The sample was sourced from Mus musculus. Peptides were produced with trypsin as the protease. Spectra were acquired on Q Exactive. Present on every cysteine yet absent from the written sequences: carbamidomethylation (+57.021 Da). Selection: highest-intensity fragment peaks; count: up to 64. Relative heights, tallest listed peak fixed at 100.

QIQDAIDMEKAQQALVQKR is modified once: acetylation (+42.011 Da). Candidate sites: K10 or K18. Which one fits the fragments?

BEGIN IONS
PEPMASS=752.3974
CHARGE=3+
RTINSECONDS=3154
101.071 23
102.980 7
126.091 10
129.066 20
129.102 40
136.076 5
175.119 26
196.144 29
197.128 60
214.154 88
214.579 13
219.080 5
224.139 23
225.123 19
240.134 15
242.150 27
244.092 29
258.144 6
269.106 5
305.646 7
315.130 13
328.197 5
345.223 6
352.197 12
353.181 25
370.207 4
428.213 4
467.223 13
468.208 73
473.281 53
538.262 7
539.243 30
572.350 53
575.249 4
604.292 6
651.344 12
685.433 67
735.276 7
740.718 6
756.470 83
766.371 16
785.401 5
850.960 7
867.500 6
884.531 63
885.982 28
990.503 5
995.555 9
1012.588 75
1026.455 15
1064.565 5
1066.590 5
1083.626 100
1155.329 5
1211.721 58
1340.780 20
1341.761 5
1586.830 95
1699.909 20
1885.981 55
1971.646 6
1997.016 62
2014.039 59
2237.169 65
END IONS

The ions y6 at 756.470, y8 at 1012.588 and y9 at 1083.626 fit K18 and not K10. The modification is located at K18, i.e. QIQDAIDMEKAQQALVQK(+42.01)R.

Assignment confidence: firm
Matched peaks: 175.12 [y1], 345.22 [y2], 473.28 [y3], 572.35 [y4], 685.43 [y5], 756.47 [y6], 884.53 [y7], 1012.59 [y8], 1083.63 [y9], 1211.72 [y10], 1586.83 [y13], 1699.91 [y14], 885.98 [y15++], 1885.98 [y16], 2014.04 [y17], 242.15 [b2], 370.21 [b3], 328.20 [y2-NH3], 867.50 [y7-NH3], 995.56 [y8-NH3], 1066.59 [y9-NH3], 785.40 [y13-NH3++], 1997.02 [y17-NH3], 224.14 [b2-H2O], 225.12 [b2-NH3], 352.20 [b3-H2O], 353.18 [b3-NH3], 467.22 [b4-H2O], 468.21 [b4-NH3], 538.26 [b5-H2O], 539.24 [b5-NH3], 651.34 [b6-H2O], 766.37 [b7-H2O], 1026.46 [b9-H2O], 101.07 [a1], 214.15 [a2], 240.13 [int. EK-H2O], 244.09 [int. QD], 258.14 [int. EK], 315.13 [int. QDA], 428.21 [int. IQDA], 126.09 [imm. K(ac)-NH3]